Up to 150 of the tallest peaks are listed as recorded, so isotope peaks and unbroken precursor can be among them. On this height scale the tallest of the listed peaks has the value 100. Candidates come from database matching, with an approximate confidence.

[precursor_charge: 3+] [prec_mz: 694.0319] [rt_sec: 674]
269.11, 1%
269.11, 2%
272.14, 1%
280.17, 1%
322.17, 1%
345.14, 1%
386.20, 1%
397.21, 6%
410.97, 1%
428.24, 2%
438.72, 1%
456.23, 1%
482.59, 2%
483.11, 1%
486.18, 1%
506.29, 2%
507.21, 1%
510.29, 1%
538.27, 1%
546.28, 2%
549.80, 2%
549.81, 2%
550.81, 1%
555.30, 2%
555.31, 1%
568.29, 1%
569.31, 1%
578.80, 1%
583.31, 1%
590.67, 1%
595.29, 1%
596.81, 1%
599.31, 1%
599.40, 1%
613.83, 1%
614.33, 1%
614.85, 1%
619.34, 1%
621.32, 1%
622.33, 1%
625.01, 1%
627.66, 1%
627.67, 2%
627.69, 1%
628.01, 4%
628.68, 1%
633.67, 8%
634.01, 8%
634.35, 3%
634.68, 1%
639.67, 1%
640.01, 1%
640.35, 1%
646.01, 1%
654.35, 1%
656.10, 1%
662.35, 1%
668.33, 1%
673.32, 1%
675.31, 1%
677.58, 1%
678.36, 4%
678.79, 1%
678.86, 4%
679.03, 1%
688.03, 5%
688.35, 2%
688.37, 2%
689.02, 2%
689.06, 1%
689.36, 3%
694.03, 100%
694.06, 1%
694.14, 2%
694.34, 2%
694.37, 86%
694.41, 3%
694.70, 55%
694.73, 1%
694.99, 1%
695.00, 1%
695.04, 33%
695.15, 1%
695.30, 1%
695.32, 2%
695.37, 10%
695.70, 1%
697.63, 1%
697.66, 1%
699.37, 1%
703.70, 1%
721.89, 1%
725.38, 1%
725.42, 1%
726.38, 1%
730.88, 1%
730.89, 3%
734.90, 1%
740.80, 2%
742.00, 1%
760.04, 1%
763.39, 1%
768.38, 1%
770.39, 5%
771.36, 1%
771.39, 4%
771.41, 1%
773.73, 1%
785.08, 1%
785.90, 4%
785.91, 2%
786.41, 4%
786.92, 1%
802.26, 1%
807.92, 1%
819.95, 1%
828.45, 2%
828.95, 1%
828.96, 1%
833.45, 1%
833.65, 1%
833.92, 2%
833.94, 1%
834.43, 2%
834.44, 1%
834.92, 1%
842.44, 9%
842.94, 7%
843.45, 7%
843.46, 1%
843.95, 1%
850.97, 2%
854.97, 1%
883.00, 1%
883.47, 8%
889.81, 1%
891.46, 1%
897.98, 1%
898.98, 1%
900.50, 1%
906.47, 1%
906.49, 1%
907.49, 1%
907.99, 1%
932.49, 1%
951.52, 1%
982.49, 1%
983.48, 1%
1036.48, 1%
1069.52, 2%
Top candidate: RNGQVSQLKSQESQIKSY
Confidence: firm, 99%
Other contenders: none
Modifications: none | Chemical formula: C87H146N28O31 | Calculated mass: 2079.0709 Da | Share of listed intensity explained: 38% | Bond coverage: 11 of 17
Annotated peaks: 694.03 -> parent^3, 842.44 -> b15^2, 883.47 -> b8, 842.94 -> b15^2+i, 843.45 -> b15^2+2i, 397.21 -> y3, 770.39 -> b7, 688.03 -> parent-H2O^3, 785.90 -> b14^2, 678.86 -> b12^2+i, 678.36 -> b12^2, 771.39 -> b7+i, 688.37 -> parent-H2O^3+i, 506.29 -> b9^2, 555.30 -> b5, 688.35 -> parent-NH3^3, 428.24 -> a4, 834.43 -> b15-NH3^2+i, 1069.52 -> y9, 833.92 -> b15-NH3^2, 549.80 -> b10^2, 269.11 -> y2, 510.29 -> y4, 613.83 -> b11^2, 456.23 -> b4, 906.49 -> b16^2, 621.32 -> y5-NH3, 763.39 -> y13^2, 599.31 -> y10^2, 833.45 -> b15-H2O^2, 622.33 -> y5-NH3+i, 834.92 -> b15-NH3^2+2i, 843.95 -> b15^2+3i, 538.27 -> b5-NH3, 897.98 -> b16-NH3^2, 725.38 -> y6, 982.49 -> y8

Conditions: Sample from Mus musculus. Experimental condition: material: muscle; extract: endogenous peptide extract. Keep in mind that nobody digested this sample with a protease before measuring it. Acquisition instrument: timsTOF HT.